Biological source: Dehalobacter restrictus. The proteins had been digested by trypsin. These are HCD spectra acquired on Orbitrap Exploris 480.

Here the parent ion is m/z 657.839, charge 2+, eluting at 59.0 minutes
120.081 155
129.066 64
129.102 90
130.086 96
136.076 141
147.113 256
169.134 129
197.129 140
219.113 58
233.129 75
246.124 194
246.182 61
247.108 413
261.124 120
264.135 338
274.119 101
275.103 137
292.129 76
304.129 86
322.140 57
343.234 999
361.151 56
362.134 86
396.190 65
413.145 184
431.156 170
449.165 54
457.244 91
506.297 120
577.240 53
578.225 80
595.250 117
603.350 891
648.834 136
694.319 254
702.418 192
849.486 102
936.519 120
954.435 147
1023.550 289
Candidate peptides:
1. QYSSFVPYPVK [99%]
Modifications: none; Monoisotopic mass: 1313.6656 Da; Bond coverage: 9 of 10
Interpreted peaks: 147.113 = y_1, 246.182 = y_2, 343.234 = y_3, 506.297 = y_4, 603.350 = y_5, 702.418 = y_6, 849.486 = y_7, 936.519 = y_8, 1023.550 = y_9, 292.129 = b_2, 129.102 = y_1-H2O, 130.086 = y_1-NH3, 274.119 = b_2-H2O, 275.103 = b_2-NH3, 361.151 = b_3-H2O, 362.134 = b_3-NH3, 449.165 = b_4-NH3, 595.250 = b_5-H2O, 694.319 = b_6-H2O, 954.435 = b_8-H2O, 264.135 = a_2, 648.834 = precursor-H2O^2+, 169.134 = int VP-CO, 197.129 = int VP, 233.129 = int PY-CO, 261.124 = int PY, 304.129 = int SSF-H2O, 322.140 = int SSF, 457.244 = int VPYP, 120.081 = imm F, 136.076 = imm Y